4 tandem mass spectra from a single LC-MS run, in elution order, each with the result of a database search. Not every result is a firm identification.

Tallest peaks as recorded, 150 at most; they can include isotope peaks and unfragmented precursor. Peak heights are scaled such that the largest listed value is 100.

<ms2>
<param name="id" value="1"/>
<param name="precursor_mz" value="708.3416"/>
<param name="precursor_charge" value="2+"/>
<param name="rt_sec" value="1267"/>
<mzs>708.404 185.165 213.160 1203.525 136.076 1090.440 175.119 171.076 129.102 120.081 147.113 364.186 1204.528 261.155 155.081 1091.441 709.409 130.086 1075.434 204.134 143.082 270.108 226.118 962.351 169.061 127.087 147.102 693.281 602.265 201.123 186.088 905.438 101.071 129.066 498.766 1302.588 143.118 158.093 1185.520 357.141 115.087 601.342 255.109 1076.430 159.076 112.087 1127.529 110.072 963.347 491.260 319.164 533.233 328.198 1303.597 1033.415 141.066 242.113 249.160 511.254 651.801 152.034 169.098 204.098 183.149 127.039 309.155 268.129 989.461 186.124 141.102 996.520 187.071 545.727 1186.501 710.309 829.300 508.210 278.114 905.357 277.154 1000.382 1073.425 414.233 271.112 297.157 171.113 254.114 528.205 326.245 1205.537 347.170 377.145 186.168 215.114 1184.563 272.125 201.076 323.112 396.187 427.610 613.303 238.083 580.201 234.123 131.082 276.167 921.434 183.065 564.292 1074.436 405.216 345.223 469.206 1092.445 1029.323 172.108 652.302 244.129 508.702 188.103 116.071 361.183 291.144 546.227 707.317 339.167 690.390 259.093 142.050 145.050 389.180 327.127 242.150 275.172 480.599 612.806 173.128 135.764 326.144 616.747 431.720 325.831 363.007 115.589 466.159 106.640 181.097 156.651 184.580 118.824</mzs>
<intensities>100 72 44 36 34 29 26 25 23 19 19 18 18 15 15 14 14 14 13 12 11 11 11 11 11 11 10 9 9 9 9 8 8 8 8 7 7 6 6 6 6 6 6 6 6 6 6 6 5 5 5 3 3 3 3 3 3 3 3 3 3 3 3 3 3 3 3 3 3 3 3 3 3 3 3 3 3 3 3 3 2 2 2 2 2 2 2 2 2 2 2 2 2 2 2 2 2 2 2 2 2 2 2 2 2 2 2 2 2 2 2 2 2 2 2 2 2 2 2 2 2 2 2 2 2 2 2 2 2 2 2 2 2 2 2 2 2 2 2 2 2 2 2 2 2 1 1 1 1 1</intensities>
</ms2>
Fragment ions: imm. Q = 101.071, y1-H2O = 129.102, y1-NH3 = 130.086, imm. Y = 136.076, LG-CO internal = 143.118, y1 = 147.113, GQ-CO internal = 158.093, LG internal = 171.113, a2 = 185.165, GQ internal = 186.088, y2-H2O = 186.124, a2 isotope = 186.168, y2 = 204.134, b2 = 213.160, y3-NH3 = 244.129, y3 = 261.155, YGG internal = 278.114, b3 = 326.245, y9-H2O++ = 508.210, y9-NH3++ = 508.702, y5 = 511.254, y10++ = 545.727, y10++ isotope = 546.227, y11++ = 602.265, y12++ = 651.801, y12++ isotope = 652.302, y8 = 905.357, b8 = 905.438, y9 = 1033.415, y10-NH3 = 1073.425, y10-NH3 isotope = 1074.436, y10 = 1090.440, y10 isotope = 1091.441, y10 2nd isotope = 1092.445, y11-H2O = 1185.520, y11-NH3 = 1186.501, y11 = 1203.525, y11 isotope = 1204.528, y11 2nd isotope = 1205.537, y12 = 1302.588, y12 isotope = 1303.597
Assignment: IVLGQEQDSYGGK with a sodium ion in place of a proton (+21.982 Da); the site is not settled
Posterior probability: 0.90
Organism: Homo sapiens

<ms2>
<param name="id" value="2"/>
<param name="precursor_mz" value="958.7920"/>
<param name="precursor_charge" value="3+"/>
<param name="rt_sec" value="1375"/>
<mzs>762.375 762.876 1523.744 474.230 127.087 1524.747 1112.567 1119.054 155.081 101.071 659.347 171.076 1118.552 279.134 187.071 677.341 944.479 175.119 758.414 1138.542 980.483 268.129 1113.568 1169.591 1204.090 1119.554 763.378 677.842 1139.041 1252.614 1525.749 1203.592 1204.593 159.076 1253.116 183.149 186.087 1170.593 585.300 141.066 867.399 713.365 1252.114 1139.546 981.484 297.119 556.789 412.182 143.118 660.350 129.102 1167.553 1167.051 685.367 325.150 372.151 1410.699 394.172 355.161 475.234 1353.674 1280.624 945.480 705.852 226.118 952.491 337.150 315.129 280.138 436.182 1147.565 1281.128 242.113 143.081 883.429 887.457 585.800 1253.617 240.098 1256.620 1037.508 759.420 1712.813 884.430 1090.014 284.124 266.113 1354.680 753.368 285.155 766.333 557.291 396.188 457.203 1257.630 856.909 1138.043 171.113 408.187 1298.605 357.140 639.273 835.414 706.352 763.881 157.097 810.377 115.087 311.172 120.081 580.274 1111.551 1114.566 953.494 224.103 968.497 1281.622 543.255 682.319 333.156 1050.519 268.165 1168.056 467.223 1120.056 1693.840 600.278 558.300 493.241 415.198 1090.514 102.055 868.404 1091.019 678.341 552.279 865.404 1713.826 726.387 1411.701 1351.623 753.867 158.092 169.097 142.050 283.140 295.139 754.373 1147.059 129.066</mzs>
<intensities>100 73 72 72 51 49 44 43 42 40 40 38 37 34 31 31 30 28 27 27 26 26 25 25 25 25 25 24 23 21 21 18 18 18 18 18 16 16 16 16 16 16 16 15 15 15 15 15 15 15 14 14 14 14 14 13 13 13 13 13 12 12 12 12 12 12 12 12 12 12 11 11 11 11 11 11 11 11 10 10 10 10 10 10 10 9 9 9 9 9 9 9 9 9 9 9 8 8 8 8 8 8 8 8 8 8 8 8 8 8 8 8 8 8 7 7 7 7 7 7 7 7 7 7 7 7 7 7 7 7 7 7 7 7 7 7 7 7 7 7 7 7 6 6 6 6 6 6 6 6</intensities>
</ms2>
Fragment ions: imm. Q = 101.071, imm. E = 102.055, imm. F = 120.081, GP-CO internal = 127.087, AG internal = 129.066, VG-CO internal = 129.102, P(ox)G-CO internal = 143.081, GL-CO internal = 143.118, GP internal = 155.081, VG internal = 157.097, y1-NH3 = 158.092, a2 = 159.076, PA internal = 169.097, P(ox)G internal = 171.076, GL internal = 171.113, y1 = 175.119, QG internal = 186.087, b2 = 187.071, GPS-H2O internal = 224.103, GPA internal = 226.118, GPS internal = 242.113, GPP(ox) internal = 268.129, QGP internal = 283.140, b3-H2O = 297.119, b3 = 315.129, GPP(ox)G internal = 325.150, GFQ internal = 333.156, P(ox)GPS internal = 355.161, b4 = 372.151, QGPP(ox) internal = 396.188, EQGP internal = 412.182, PP(ox)GF internal = 415.198, y4-NH3 = 457.203, PSGPAG internal = 467.223, y4 = 474.230, y4 isotope = 475.234, PP(ox)GFQ internal = 543.255, y11++ = 556.789, y11++ isotope = 557.291, y12++ = 585.300, y12++ isotope = 585.800, PP(ox)GFQG internal = 600.278, b7 = 639.273, y6 = 659.347, y6 isotope = 660.350, y14++ = 677.341, y14++ isotope = 677.842, y14++ 2nd isotope = 678.341, y15++ = 705.852, y15++ isotope = 706.352, y16-H2O++ = 753.368, y16-H2O++ isotope = 753.867, y16-H2O++ 2nd isotope = 754.373, y7 = 758.414, y7 isotope = 759.420, y16++ = 762.375, y16++ isotope = 762.876, y16++ 2nd isotope = 763.378, y16++ 3rd isotope = 763.881, y8 = 887.457, y9 = 944.479, y9 isotope = 945.480, y11 = 1112.567, y11 isotope = 1113.568, y11 2nd isotope = 1114.566, y23++ = 1118.552, y23++ isotope = 1119.054, y23++ 2nd isotope = 1119.554, y23++ 3rd isotope = 1120.056, y24-NH3++ = 1138.542, y24-NH3++ isotope = 1139.041, y24-NH3++ 2nd isotope = 1139.546, y24++ = 1147.059, y24++ isotope = 1147.565, y12 = 1169.591, y12 isotope = 1170.593, y25++ = 1203.592, y25++ isotope = 1204.090, y25++ 2nd isotope = 1204.593, y26++ = 1252.114, y26++ isotope = 1252.614, y26++ 2nd isotope = 1253.116, y26++ 3rd isotope = 1253.617, y13 = 1256.620, y13 isotope = 1257.630, y27++ = 1280.624, y27++ isotope = 1281.128, y27++ 2nd isotope = 1281.622, b14 = 1351.623, y14 = 1353.674, y14 isotope = 1354.680, y15 = 1410.699, y15 isotope = 1411.701, y16 = 1523.744, y16 isotope = 1524.747, y16 2nd isotope = 1525.749, y18 = 1693.840
Assignment: GEQGPP(ox)GPP(ox)GFQGLP(ox)GPSGPAGEVGKP(ox)GER
Posterior probability: 0.70

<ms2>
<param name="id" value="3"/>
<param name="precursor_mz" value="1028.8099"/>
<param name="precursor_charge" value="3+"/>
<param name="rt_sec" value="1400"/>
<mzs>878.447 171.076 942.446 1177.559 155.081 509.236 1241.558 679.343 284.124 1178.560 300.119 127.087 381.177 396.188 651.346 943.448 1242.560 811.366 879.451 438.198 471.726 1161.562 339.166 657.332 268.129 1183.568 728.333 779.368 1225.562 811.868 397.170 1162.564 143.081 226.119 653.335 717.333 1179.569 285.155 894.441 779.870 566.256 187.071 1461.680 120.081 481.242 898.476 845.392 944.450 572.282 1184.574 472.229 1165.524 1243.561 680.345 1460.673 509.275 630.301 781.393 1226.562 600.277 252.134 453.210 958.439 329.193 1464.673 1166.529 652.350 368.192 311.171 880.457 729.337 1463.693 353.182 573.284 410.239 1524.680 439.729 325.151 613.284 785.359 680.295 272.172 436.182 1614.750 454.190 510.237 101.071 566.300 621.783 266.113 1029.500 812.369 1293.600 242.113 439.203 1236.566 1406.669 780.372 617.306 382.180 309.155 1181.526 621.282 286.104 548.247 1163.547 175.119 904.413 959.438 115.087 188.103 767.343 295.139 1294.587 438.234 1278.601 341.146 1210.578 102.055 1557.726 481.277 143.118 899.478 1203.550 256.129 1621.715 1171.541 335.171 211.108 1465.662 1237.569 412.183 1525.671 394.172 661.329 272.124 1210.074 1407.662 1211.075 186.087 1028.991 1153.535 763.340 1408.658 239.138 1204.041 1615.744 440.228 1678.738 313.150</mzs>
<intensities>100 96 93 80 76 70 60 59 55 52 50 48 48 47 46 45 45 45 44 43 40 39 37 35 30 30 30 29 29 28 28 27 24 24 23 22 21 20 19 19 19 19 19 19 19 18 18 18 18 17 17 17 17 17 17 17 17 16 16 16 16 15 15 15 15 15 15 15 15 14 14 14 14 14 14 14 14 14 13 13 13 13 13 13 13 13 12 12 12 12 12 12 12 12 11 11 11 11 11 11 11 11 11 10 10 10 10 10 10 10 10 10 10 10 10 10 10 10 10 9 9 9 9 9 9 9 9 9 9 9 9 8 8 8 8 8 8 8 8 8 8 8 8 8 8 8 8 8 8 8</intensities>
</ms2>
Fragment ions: imm. Q = 101.071, imm. E = 102.055, imm. F = 120.081, a2 = 143.118, y1 = 175.119, PGA internal = 226.119, P(ox)GA internal = 242.113, GPP internal = 252.134, PGE-H2O internal = 266.113, P(ox)GP internal = 268.129, y2 = 272.172, PGE internal = 284.124, GEP(ox) internal = 300.119, GPPG internal = 309.155, PGAS internal = 313.150, GPP(ox)G internal = 325.151, y3 = 329.193, PP(ox)GA internal = 339.166, GEPG internal = 341.146, P(ox)GPP(ox) internal = 381.177, P(ox)GPP(ox) internal isotope = 382.180, P(ox)GPQ internal = 396.188, PGEP(ox) internal = 397.170, a5 = 410.239, P(ox)GAP(ox)G internal = 412.183, P(ox)GPP(ox)G internal = 438.198, b5 = 438.234, P(ox)GPP(ox)G internal isotope = 439.203, P(ox)GPQG internal = 453.210, PGEP(ox)G internal = 454.190, y10++ = 471.726, y10++ isotope = 472.229, P(ox)GPP(ox)GA internal = 509.236, P(ox)GPP(ox)GA internal isotope = 510.237, P(ox)GPQGF internal = 600.277, y13++ = 621.282, y13++ isotope = 621.783, y6 = 630.301, a8 = 651.346, a8 isotope = 652.350, b8-H2O = 661.329, b8 = 679.343, b8 isotope = 680.345, y7 = 717.333, y17++ = 811.366, y17++ isotope = 811.868, y17++ 2nd isotope = 812.369, y9 = 845.392, y10 = 942.446, y10 isotope = 943.448, y10 2nd isotope = 944.450, y25++ = 1203.550, y13 = 1241.558, y13 isotope = 1242.560, y13 2nd isotope = 1243.561, b14 = 1278.601, b15 = 1406.669, b15 isotope = 1407.662, b15 2nd isotope = 1408.658, b16 = 1463.693, y16 = 1524.680, y16 isotope = 1525.671, y17 = 1621.715, y18 = 1678.738
Assignment: GLP(ox)GPP(ox)GAP(ox)GPQGFQGPPGEP(ox)GEPGASGP(ox)MGPR
Posterior probability: 0.15
Alternatives: GLP(ox)GPP(ox)GAP(ox)GPQGFQGPPGEP(ox)GEPGASGPM(ox)GPR (0.15)
Positional isomers that this scan does not fully resolve.

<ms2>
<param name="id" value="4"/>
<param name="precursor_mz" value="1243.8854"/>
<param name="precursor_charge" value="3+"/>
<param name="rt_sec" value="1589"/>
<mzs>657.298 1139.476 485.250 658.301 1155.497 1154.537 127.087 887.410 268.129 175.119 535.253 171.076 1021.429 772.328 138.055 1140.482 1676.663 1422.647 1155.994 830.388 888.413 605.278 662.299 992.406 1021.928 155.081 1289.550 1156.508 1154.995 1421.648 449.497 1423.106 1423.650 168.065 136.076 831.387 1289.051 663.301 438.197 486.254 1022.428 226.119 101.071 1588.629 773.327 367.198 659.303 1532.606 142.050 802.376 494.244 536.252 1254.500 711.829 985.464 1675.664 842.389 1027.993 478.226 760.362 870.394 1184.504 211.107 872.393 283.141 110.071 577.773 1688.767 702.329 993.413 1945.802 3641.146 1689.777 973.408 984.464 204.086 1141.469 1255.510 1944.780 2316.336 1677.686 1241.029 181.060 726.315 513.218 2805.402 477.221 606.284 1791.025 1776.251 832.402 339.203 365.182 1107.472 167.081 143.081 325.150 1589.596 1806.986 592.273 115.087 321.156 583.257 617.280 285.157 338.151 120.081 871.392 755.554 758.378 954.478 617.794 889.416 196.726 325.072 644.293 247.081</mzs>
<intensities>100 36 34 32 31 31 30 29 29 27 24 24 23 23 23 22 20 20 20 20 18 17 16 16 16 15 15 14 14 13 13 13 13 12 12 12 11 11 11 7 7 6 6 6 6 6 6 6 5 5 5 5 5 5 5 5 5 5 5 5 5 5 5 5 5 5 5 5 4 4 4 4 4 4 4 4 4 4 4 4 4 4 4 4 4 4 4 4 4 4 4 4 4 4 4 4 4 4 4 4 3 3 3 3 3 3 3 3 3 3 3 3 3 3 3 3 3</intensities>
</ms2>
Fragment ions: imm. Q = 101.071, imm. H = 110.071, imm. F = 120.081, a2 = 127.087, imm. Y = 136.076, P(ox)G-CO internal = 143.081, b2 = 155.081, P(ox)G internal = 171.076, y1 = 175.119, PP(ox) internal = 211.107, PQ internal = 226.119, GPP(ox) internal = 268.129, b3 = 283.141, y2-NH3 = 321.156, GPP(ox)G internal = 325.150, PP(ox)GP internal = 365.182, PP(ox)GV internal = 367.198, P(ox)GPP(ox)G internal = 438.197, b5 = 477.221, PP(ox)GPP(ox) internal = 478.226, y3 = 485.250, y3 isotope = 486.254, PP(ox)GPP(ox)G internal = 535.253, PP(ox)GPP(ox)G internal isotope = 536.252, b13++ = 577.773, y4-NH3 = 583.257, b6 = 605.278, b6 isotope = 606.284, b14-H2O++ = 617.280, b7-H2O = 644.293, y5 = 657.298, y5 isotope = 658.301, y5 2nd isotope = 659.303, b7 = 662.299, b7 isotope = 663.301, b16-H2O++ = 702.329, y6 = 772.328, y6 isotope = 773.327, b9 = 830.388, b9 isotope = 831.387, b10-NH3 = 870.394, b10-NH3 isotope = 871.392, b10 = 887.410, b10 isotope = 888.413, b10 2nd isotope = 889.416, b11 = 984.464, b11 isotope = 985.464, y8 = 992.406, y8 isotope = 993.413, y19++ = 1021.429, y19++ isotope = 1021.928, y19++ 2nd isotope = 1022.428, b23++ = 1027.993, y9 = 1139.476, y9 isotope = 1140.482, b13 = 1154.537, y22++ = 1154.995, y22++ isotope = 1155.497, y22++ 2nd isotope = 1155.994, y10 = 1254.500, y10 isotope = 1255.510, b16 = 1421.648, b16 isotope = 1422.647, b16 2nd isotope = 1423.650, y14 = 1588.629, y15 = 1675.664, b19 = 1688.767, b19 isotope = 1689.777, y18 = 1944.780
Assignment: GPQGHQGPAGPP(ox)GPP(ox)GP(ox)PGPP(ox)GVSGGGYDFGYDGDFYR
Posterior probability: 0.35
Alternatives: GPQGHQGPAGPP(ox)GP(ox)PGPP(ox)GPP(ox)GVSGGGYDFGYDGDFYR (0.35)
Positional isomers that this scan does not fully resolve.

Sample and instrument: The sample was taken from Homo sapiens. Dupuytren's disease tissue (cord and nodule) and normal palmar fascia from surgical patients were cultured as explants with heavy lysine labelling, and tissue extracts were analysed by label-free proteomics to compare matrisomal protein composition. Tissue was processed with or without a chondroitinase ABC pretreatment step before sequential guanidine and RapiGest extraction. Sample details: material: normal palmar fascia explant tissue; clinical group: normal (carpal tunnel surgery control). The proteins had been digested by trypsin. Instrument: Q Exactive.